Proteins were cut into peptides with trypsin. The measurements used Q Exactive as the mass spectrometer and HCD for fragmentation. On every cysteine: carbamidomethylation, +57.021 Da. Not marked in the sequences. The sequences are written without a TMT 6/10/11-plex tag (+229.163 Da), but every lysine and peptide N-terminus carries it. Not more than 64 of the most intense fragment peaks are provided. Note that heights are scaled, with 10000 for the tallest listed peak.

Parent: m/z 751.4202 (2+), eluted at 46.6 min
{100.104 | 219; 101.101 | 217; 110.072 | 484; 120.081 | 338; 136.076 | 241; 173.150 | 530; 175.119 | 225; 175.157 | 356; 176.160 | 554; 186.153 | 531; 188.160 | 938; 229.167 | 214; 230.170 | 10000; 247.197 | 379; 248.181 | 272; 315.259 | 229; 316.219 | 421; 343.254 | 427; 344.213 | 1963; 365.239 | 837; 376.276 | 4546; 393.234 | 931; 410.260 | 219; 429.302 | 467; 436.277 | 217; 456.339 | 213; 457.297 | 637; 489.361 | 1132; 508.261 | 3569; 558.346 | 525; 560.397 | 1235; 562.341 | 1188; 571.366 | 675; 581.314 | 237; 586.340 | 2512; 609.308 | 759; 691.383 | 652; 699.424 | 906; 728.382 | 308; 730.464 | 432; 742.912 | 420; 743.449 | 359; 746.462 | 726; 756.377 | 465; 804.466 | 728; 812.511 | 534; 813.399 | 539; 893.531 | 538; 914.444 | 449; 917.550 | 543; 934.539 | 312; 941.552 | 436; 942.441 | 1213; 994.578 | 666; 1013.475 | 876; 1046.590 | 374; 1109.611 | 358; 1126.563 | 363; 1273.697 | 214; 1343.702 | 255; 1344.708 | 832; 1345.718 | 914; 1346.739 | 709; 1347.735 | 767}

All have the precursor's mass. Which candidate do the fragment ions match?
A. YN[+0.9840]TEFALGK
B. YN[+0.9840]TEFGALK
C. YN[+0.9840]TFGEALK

Best fit: C

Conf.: 99%
Identified fragments:
120.08  Imm-F
136.08  Imm-Y
230.17  cleaved tag
365.24  a1
376.28  y1
393.23  b1
489.36  y2
508.26  b2
560.40  y3
581.31  a3
609.31  b3
728.38  a4
742.91  parent-NH3^2
746.46  y5
756.38  b4
813.40  b5
893.53  y6
914.44  a6
942.44  b6
994.58  y7
1013.48  b7
1109.61  y8
1126.56  b8